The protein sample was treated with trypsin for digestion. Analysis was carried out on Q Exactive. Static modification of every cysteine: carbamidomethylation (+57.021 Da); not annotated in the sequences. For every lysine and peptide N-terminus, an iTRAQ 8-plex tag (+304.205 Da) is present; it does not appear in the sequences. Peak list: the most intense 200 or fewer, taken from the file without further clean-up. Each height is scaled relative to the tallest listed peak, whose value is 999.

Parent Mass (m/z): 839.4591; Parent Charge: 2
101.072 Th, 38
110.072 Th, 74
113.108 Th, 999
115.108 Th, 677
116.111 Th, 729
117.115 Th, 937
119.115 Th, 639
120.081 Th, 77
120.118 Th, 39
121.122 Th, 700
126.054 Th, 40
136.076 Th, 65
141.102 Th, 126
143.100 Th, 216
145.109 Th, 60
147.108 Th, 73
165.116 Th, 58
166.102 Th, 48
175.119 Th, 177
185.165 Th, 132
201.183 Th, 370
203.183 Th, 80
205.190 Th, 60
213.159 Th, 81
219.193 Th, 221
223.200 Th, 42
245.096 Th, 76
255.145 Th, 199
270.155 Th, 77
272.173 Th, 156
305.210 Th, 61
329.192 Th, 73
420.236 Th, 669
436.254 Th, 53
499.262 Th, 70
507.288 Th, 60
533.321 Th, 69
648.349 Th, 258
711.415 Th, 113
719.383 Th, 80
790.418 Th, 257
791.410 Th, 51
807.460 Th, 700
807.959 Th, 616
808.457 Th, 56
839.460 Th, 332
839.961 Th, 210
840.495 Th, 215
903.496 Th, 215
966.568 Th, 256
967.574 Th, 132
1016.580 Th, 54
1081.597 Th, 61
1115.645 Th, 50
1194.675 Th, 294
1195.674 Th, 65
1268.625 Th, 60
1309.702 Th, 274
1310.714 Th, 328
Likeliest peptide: DLDAAILVGSM(ox)PR
Confidence: very strong, 99%
Modified residues: oxidation on M11; Molecular formula: C65[13C]7H124N19[15N]O23S; Calculated mass: 1676.9074 Da; Mass error: -2.2 ppm; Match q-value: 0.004; Taxon: Ctenopharyngodon idella; Order taken from the database: G9-M11
Fragment assignments:
175.119	y1
272.173	y2
420.236	b1
533.321	b2
648.349	b3
719.383	b4
790.418	b5
903.496	b6
1016.580	b7
1115.645	b8
255.145	y2-17
499.262	y5-64
966.568	y10-64
1081.597	y11-64
1194.675	y12-64
807.460	prec-64^2
839.460	prec^2
305.210	tag ion
113.108	reporter
115.108	reporter
116.111	reporter
117.115	reporter
119.115	reporter
120.118	reporter
121.122	reporter
807.959	prec-64^2 13C
808.457	prec-64^2 13C2
839.961	prec^2 13C
967.574	y10-64 13C
1195.674	y12-64 13C